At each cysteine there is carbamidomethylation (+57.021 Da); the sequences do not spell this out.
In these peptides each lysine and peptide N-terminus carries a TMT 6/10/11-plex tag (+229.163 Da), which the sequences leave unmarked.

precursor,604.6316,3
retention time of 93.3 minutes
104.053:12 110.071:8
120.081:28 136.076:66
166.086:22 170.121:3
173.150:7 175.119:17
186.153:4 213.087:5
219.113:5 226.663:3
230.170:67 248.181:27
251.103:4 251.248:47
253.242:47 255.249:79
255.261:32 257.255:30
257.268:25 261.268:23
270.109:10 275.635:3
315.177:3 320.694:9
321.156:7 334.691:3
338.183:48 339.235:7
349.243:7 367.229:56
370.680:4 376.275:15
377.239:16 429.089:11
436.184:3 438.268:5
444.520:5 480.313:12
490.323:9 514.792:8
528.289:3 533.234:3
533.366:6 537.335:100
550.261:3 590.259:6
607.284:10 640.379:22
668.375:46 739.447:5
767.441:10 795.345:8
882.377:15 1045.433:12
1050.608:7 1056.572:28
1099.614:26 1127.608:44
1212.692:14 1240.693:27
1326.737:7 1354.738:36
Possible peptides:
1. HIGMVYSGMGPDYR - 99%
Calculated monoisotopic mass: 1810.8698 Da
Bond coverage: 11 of 13
Observed mass: 1810.873 Da
Order taken from the database: G8-M9, P11-D12
Ions assigned: 175.119: y1; 338.183: y2; 550.261: y4; 275.635: y4++; 607.284: y5; 795.345: y7; 882.377: y8; 1045.433: y9; 367.229: b1; 480.313: b2; 537.335: b3; 668.375: b4; 334.691: b4++; 767.441: b5; 321.156: y2-NH3; 436.184: y3-NH3; 533.234: y4-NH3; 590.259: y5-NH3; 339.235: a1; 640.379: a4; 739.447: a5; 270.109: int. GPD; 104.053: immonium M; 110.071: immonium H; 136.076: immonium Y; 230.170: cleaved tag

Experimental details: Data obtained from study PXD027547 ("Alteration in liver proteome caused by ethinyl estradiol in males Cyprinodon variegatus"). The sample was obtained from Cyprinodon variegatus. Sample details: run type: fraction series; material: liver; sex: male; TMT mix: 5 ethinyl estradiol 100 ng/L pools and 5 solvent control (DMSO) pools; time: 7 days exposure. The digestion used trypsin. Data were collected on LTQ Orbitrap Elite.